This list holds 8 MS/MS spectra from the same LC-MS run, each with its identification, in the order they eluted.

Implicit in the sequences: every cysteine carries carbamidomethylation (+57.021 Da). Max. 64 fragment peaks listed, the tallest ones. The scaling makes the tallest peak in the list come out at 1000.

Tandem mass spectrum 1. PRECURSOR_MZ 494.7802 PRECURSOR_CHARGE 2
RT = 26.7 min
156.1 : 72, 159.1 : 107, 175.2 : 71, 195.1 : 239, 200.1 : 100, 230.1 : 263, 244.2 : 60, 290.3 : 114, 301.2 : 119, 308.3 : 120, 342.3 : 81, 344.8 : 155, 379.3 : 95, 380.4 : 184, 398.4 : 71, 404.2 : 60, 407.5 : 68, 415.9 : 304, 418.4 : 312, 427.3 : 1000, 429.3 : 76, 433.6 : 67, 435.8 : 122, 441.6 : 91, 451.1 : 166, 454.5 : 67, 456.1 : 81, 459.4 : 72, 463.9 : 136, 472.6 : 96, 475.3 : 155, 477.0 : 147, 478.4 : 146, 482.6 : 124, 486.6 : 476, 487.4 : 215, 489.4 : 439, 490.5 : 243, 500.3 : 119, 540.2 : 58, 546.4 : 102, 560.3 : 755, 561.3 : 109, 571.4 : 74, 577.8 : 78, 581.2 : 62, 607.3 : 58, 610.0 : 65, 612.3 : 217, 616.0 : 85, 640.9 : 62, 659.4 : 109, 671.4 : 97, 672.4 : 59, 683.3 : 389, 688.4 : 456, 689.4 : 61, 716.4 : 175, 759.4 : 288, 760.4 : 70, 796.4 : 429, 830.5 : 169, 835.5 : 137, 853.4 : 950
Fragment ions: 175.2 (y1); 418.4 (y4); 489.4 (y5); 560.3 (y6); 688.4 (y7); 344.8 (y7^2+); 759.4 (y8); 380.4 (y8^2+); 830.5 (y9); 415.9 (y9^2+); 159.1 (b2); 230.1 (b3); 301.2 (b4); 429.3 (b5); 500.3 (b6); 571.4 (b7); 796.4 (b10-H2O); 486.6 (parent-NH3^2+); 561.3 (y6 iso1); 689.4 (y7 iso1); 760.4 (y8 iso1)
Hits:
1) SAAAKAAAATR 0.99

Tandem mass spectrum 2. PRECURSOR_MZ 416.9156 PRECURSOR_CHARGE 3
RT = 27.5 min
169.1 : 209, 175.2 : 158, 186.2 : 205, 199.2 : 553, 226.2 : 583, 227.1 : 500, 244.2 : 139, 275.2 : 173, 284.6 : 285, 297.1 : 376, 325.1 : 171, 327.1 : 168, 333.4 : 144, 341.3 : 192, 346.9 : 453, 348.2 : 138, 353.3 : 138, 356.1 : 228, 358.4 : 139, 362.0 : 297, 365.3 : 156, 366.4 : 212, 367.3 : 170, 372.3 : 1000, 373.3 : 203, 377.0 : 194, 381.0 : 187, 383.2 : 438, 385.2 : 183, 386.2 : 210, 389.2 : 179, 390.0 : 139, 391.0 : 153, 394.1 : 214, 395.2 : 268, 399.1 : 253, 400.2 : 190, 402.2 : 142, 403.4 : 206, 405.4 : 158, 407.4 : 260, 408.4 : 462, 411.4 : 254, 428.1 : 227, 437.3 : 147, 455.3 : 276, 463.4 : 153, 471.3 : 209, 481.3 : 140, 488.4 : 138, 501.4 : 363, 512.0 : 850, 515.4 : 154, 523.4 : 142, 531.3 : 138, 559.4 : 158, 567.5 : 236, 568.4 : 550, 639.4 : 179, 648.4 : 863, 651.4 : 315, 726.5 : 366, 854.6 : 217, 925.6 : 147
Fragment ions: 275.2 (y2); 372.3 (y3); 471.3 (y4); 568.4 (y5); 639.4 (y6); 726.5 (y7); 854.6 (y8); 428.1 (y8^2+); 925.6 (y9); 463.4 (y9^2+); 512.0 (y10^2+); 395.2 (b4); 523.4 (b5); 341.3 (b7^2+); 390.0 (b8^2+); 199.2 (a2); 373.3 (y3 iso1)
Hits:
1) PEPAKSAPVPKK 0.99

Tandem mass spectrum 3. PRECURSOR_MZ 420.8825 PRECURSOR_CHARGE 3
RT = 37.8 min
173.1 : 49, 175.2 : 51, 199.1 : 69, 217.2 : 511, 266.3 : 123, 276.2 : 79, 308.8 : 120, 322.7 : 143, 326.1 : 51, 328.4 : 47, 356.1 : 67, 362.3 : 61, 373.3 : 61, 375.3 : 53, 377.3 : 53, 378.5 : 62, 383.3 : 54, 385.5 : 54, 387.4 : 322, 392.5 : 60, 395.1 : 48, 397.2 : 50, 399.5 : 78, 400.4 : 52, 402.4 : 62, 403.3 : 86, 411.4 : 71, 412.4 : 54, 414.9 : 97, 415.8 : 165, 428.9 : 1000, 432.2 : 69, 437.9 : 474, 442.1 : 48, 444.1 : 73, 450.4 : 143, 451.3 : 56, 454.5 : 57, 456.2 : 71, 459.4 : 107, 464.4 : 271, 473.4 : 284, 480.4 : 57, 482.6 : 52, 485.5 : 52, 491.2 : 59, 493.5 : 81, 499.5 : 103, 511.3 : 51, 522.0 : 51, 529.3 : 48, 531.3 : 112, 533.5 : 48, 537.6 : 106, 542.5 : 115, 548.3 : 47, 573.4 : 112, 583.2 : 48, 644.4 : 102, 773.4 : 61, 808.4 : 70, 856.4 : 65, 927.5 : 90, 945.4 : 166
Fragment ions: 217.2 (y2); 531.3 (b5); 266.3 (b5^2+); 644.4 (b6); 322.7 (b6^2+); 773.4 (b7); 437.9 (b8^2+); 945.4 (b9); 473.4 (b9^2+); 199.1 (y2-H2O); 456.2 (b4-H2O); 428.9 (b8-H2O^2+); 927.5 (b9-H2O); 464.4 (b9-H2O^2+); 387.4 (y4 or b7^2+)
Hits:
1) HAQHGLETAVPT 0.99

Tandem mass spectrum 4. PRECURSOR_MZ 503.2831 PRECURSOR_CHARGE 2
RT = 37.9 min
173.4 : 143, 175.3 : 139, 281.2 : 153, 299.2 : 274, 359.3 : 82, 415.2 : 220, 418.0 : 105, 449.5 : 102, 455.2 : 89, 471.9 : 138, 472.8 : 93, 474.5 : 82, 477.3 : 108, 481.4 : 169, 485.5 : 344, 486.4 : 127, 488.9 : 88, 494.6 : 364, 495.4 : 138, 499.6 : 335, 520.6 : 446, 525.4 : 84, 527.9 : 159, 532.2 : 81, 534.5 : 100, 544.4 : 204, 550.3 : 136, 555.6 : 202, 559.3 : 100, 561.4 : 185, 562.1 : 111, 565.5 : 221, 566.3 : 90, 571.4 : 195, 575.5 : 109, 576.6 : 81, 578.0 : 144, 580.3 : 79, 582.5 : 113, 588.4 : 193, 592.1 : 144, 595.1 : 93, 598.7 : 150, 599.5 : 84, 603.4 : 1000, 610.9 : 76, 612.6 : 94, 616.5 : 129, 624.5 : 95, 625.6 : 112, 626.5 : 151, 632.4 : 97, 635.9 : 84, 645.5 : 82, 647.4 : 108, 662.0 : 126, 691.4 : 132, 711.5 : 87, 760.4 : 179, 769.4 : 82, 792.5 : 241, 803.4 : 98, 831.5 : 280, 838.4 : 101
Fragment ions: 359.3 (y3); 544.4 (y5); 691.4 (y6); 792.5 (y7); 647.4 (b6); 760.4 (b7); 831.5 (b8); 494.6 (parent-H2O^2+)
Hits:
1) GRTFGQLAR 0.90

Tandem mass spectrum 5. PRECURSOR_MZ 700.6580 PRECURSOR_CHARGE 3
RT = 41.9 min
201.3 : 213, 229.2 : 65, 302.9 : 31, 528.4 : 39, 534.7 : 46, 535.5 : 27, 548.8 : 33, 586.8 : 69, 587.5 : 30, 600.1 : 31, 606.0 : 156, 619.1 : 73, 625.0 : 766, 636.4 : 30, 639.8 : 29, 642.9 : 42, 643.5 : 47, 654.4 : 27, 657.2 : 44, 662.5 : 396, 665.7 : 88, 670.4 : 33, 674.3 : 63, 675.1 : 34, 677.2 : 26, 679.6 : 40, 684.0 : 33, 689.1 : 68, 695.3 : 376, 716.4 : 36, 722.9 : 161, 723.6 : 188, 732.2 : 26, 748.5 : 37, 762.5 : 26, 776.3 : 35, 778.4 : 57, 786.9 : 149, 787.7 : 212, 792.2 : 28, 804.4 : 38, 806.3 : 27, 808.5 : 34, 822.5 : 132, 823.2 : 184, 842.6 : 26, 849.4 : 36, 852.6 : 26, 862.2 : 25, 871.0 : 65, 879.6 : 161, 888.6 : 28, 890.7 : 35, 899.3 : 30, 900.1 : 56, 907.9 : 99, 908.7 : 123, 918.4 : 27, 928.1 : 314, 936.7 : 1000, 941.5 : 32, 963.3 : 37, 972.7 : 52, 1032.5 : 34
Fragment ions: 804.4 (y6); 722.9 (y11^2+); 786.9 (y12^2+); 822.5 (y13^2+); 879.6 (y14^2+); 907.9 (y15^2+); 606.0 (y15^3+); 936.7 (y16^2+); 625.0 (y16^3+); 662.5 (y17^3+); 229.2 (b2); 528.4 (b6); 1032.5 (b10); 201.3 (a2)
Hits:
1) DLGGNAKCSEYTAEICRR 0.99

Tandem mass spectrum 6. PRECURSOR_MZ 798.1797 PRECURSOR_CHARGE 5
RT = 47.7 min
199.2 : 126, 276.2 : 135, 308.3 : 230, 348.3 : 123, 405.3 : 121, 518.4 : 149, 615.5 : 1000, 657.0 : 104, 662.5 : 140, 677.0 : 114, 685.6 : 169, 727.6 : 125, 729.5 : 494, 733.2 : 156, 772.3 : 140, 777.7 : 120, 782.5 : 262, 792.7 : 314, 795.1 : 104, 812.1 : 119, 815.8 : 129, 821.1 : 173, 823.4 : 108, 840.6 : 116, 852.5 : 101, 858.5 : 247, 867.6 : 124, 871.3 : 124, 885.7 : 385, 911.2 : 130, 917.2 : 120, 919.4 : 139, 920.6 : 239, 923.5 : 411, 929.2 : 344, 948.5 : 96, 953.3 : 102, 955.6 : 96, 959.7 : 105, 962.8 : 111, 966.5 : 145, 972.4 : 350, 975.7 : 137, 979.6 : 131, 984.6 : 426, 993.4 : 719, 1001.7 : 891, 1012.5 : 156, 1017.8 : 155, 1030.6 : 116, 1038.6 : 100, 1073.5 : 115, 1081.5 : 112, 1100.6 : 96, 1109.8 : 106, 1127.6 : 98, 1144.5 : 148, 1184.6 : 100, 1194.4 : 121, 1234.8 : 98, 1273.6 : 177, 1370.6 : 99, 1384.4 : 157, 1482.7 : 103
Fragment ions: 276.2 (y2); 405.3 (y3); 518.4 (y4); 615.5 (y5); 308.3 (y5^2+); 729.5 (y6); 858.5 (y7); 972.4 (y8); 1073.5 (y9); 953.3 (y16^2+); 1001.7 (y17^2+); 1109.8 (y19^2+); 867.6 (b8); 966.5 (b9); 1081.5 (b10); 685.6 (b13^2+); 1482.7 (b14); 792.7 (b15^2+); 821.1 (b16^2+); 885.7 (b17^2+); 929.2 (b18^2+); 993.4 (b19^2+); 1234.8 (b23^2+); 1384.4 (b26^2+); 923.5 (b26^3+); 840.6 (y7-H2O); 955.6 (y8-NH3); 948.5 (b9-H2O); 984.6 (b19-H2O^2+); 199.2 (a2)
Hits:
1) IISAHGCKVDNSSLTGESEPQTRSPDFTNENPLETR 0.99

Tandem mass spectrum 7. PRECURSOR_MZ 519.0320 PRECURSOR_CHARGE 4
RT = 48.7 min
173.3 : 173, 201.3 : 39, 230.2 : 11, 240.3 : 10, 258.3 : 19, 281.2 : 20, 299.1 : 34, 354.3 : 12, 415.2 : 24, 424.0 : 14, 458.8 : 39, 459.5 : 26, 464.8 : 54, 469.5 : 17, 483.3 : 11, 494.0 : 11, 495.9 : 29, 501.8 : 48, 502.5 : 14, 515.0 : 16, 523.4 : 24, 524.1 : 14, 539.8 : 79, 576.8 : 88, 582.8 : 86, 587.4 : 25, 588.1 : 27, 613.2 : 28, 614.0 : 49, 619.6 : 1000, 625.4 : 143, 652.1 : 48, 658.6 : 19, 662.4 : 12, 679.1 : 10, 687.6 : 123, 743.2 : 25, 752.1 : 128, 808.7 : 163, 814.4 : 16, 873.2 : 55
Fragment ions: 523.4 (y9^2+); 587.4 (y10^2+); 687.6 (y12^2+); 458.8 (y12^3+); 752.1 (y13^2+); 501.8 (y13^3+); 808.7 (y14^2+); 873.2 (y15^2+); 582.8 (y15^3+); 625.4 (y16^3+); 201.3 (b2); 173.3 (a2); 576.8 (y15-NH3^3+ or y15-H2O^3+)
Hits:
1) TVQELEAEKQAAISPFRR 0.99

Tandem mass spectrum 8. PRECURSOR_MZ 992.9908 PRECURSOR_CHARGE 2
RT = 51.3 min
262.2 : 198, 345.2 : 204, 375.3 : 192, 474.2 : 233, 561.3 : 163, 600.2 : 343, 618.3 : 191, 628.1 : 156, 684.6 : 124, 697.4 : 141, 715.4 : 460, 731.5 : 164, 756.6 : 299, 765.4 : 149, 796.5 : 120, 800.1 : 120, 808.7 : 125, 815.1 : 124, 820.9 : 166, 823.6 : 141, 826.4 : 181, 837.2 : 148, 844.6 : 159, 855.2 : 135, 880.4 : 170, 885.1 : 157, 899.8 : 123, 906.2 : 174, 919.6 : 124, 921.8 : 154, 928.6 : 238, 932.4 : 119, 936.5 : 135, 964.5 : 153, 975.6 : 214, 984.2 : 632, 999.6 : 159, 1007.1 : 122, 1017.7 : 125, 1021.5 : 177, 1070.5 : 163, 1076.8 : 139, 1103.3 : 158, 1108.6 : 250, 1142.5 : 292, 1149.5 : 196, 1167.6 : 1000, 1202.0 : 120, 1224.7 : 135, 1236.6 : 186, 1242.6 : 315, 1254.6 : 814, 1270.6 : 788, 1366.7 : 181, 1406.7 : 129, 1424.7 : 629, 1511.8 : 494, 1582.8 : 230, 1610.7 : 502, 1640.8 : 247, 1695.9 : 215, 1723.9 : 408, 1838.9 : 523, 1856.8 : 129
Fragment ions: 262.2 (y2); 375.3 (y3); 715.4 (y6); 999.6 (y8); 1070.5 (y9); 1167.6 (y10); 1254.6 (y11); 628.1 (y11^2+); 1511.8 (y14); 756.6 (y14^2+); 1640.8 (y15); 820.9 (y15^2+); 885.1 (y16^2+); 928.6 (y17^2+); 345.2 (b3); 474.2 (b4); 731.5 (b7); 1142.5 (b11); 1270.6 (b12); 1610.7 (b15); 1723.9 (b16); 1838.9 (b17); 697.4 (y6-H2O); 826.4 (y7-NH3); 1149.5 (y10-H2O); 1236.6 (y11-H2O); 919.6 (y17-H2O^2+); 600.2 (b6-H2O); 1242.6 (a12); 1695.9 (a16); 561.3 (y4 or b5); 618.3 (y5 or b6); 684.6 (y12^2+ or b13^2+); 1406.7 (y13-H2O or b14-H2O); 1424.7 (y13 or b14); 984.2 (parent-H2O^2+)
Hits:
1) [Acetyl]-SSQESGLSPARQPGWLDK 0.99

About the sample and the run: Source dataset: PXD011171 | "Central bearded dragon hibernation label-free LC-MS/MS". The sample originates from Pogona vitticeps. The digesting enzyme was trypsin. MS/MS acquired on Orbitrap Fusion Lumos. MS2 resolution: low (0.5 m/z tolerance).